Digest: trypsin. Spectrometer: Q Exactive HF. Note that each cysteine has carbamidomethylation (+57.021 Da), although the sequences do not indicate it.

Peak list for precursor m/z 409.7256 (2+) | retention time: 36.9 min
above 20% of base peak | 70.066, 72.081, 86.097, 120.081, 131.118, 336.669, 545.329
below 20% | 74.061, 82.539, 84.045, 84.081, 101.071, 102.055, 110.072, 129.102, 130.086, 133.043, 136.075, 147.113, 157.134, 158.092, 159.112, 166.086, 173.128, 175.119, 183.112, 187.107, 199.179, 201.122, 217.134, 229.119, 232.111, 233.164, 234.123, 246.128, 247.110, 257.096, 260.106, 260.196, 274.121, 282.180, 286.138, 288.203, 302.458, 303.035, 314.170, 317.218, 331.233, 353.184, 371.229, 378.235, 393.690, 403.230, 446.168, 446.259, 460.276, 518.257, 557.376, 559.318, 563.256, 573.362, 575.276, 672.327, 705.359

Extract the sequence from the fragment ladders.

The precursor is at m/z 409.7256, its charge is 2+, and its neutral mass is 817.437 Da.

The y ions, taken from the C-terminus, build up from water plus a proton (19.018):
y1 147.113: +128.095 = K
y2 260.196: +113.083 = L/I
y3 317.218: +57.022 = G
y4 446.259: +129.041 = E
y5 545.329: +99.070 = V
y6 705.359: +160.030 = C(+57.02)
Step from the final y ion to the whole peptide (MH+): 113.08 = L/I

Record: peptide LCVEGLK, matched; mass 817.437 Da, calculated. The masses do not tell L from I, so that choice is not read from the ladders.

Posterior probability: 0.90
Other possibilities: ICVGELK (0.10)
Marked peaks for the leading candidate:
m/z 72.081: imm. V
m/z 84.045: imm. E-H2O
m/z 84.081: imm. K-NH3
m/z 86.097: imm. L/I
m/z 102.055: imm. E
m/z 129.102: y1-H2O
m/z 130.086: y1-NH3
m/z 133.043: imm. C(cam)
m/z 147.113: y1
m/z 246.128: a2
m/z 260.196: y2
m/z 274.121: b2
m/z 286.138: int(VEG)
m/z 317.218: y3
m/z 353.184: y6++
m/z 446.168: int(CVEG)
m/z 446.259: y4
m/z 545.329: y5
m/z 705.359: y6
Likely also present: FPGDLDR, 2+, precursor 410.20. Ions: y1 175.119, y3 403.230, y4 518.257, y5 575.276, y6 672.327